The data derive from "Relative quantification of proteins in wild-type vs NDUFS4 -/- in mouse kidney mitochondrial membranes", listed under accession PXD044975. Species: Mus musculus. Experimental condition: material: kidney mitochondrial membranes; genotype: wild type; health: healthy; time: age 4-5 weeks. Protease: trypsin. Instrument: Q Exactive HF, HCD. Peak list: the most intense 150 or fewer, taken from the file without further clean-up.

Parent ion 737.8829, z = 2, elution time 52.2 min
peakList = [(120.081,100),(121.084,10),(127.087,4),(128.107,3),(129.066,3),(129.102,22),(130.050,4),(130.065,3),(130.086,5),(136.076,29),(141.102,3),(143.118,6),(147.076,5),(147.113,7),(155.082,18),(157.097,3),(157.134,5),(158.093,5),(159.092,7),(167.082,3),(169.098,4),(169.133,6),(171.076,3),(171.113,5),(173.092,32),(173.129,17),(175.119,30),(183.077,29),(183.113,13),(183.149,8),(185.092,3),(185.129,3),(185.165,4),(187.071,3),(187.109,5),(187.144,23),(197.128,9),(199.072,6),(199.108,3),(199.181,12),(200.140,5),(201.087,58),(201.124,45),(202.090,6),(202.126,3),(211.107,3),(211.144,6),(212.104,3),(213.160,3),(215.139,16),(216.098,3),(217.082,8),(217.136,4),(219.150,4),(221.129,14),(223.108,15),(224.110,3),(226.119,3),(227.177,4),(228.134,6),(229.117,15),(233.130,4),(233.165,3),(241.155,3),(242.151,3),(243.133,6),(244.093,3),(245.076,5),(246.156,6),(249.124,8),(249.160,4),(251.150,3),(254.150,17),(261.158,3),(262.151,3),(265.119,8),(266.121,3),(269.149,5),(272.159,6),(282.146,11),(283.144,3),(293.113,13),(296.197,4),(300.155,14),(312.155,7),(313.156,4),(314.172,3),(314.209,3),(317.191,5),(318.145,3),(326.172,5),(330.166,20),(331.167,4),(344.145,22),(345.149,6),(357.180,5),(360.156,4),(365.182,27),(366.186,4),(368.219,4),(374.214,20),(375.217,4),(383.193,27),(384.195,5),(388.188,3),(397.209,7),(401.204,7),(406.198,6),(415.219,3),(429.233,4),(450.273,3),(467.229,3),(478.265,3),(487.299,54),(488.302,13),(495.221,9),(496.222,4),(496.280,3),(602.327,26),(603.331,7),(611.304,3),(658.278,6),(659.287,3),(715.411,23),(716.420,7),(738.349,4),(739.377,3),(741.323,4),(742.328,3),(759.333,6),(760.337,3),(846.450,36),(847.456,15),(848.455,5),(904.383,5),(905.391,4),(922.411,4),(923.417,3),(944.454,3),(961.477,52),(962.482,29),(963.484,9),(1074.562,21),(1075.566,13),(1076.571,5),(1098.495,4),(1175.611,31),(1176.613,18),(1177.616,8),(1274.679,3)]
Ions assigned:
201.087 → b2
487.299 → y5
961.477 → y9
201.124 → VT internal
846.450 → y8
173.092 → a2
1175.611 → y11
175.119 → y1
183.077 → b2-H2O
962.482 → y9 iso1
383.193 → b4-H2O
602.327 → y6
715.411 → y7
187.144 → TL-CO internal
1074.562 → y10
374.214 → y4
330.166 → TLD internal
1176.613 → y11 iso1
173.129 → VT-CO internal
215.139 → TL internal
229.117 → LD internal
847.456 → y8 iso1
300.155 → b3
183.113 → VT-H2O internal
1075.566 → y10 iso1
488.302 → y5 iso1
282.146 → b3-H2O
963.484 → y9 iso2
197.128 → TL-H2O internal
1177.616 → y11 iso2
401.204 → b4
716.420 → y7 iso1
603.331 → y6 iso1
312.155 → TLD-H2O internal
272.159 → a3
143.118 → AV-CO internal
202.090 → b2 iso1
246.156 → y2
317.191 → y3
171.113 → AV internal
848.455 → y8 iso2
384.195 → b4-H2O iso1
1076.571 → y10 iso2
158.093 → y1-NH3
357.180 → DLGA internal
360.156 → LDM internal
296.197 → VTL-H2O internal
331.167 → TLD internal iso1
375.217 → y4 iso1
429.233 → VTLD internal
415.219 → y8-NH3++
202.126 → VT internal iso1
242.151 → LGA internal
314.209 → VTL internal
496.280 → b5-H2O
1274.679 → y12
944.454 → y9-NH3
611.304 → b6-H2O
129.066 → GA internal
Top hit: EAVTLDMLDLGAAR
Est. probability: 99%
Competing matches: none
Monoisotopic mass: 1473.7497 Da; Mass error: +1.0 ppm; Backbone bonds with an ion: 12 of 13; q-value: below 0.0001; Species: Mus musculus; Termini: one end was not made by the enzyme; Order not shown by the fragments: E1-A2